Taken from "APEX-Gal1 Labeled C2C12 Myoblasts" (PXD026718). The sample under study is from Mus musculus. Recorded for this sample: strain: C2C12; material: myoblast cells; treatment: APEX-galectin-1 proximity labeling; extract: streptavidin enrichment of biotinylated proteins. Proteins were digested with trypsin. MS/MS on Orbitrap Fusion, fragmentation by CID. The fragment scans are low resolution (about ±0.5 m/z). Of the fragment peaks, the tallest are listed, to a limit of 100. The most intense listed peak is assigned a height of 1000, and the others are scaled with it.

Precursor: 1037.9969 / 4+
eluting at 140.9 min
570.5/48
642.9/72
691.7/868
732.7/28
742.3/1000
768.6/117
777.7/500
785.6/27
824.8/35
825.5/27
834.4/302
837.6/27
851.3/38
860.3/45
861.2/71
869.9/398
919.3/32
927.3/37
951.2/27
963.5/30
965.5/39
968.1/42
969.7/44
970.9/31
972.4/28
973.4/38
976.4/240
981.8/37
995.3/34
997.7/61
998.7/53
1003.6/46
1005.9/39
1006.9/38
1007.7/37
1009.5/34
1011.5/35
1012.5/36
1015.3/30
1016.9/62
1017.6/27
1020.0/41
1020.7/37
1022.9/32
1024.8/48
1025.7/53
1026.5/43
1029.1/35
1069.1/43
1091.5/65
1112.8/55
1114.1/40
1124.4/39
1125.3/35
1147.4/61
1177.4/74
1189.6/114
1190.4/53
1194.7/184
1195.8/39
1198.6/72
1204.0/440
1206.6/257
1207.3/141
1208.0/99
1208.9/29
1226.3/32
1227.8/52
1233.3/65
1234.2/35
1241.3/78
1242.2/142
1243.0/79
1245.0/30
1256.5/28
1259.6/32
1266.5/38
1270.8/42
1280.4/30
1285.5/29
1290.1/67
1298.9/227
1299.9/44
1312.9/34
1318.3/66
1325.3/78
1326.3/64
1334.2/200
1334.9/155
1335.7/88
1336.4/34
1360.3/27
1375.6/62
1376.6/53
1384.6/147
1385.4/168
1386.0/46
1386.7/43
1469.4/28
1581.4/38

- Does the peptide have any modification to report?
  Yes. Present: carbamidomethylation on C8 and a TMT 6/10/11-plex tag on K39.

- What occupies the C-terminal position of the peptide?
  Residue: lysine (K).

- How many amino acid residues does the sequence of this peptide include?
  The peptide has 39 residues.

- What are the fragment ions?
  570.5 is y3 | 1227.8 is y10 | 691.7 is y12 2+ | 777.7 is y14 2+ | 834.4 is y15 2+ | 869.9 is y16 2+ | 976.4 is y18 2+ | 1206.6 is b23 2+ | 1242.2 is b24 2+ | 1298.9 is b25 2+ | 1334.2 is b26 2+ | 1384.6 is b27 2+ | 742.3 is y21 3+ or y13 2+

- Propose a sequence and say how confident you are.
  LEEGTYSC(cam)LATNELGSAESSVNVALATPGEGGEDAVGHK(tmt)
Reliability: 0.99

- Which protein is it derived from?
  Immunoglobulin superfamily containing leucine-rich repeat protein (Islr, Q6GU68), residues 320 to 358.

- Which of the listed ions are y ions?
  y3, y10, y12, y14, y15, y16 and y18.

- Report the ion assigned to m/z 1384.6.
  The ion b27 2+ gives the peak at m/z 1384.6; it corresponds to the first 27 residues (LEEGTYSCLATNELGSAESSVNVALAT), charge 2+.

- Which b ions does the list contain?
  b23, b24, b25, b26 and b27.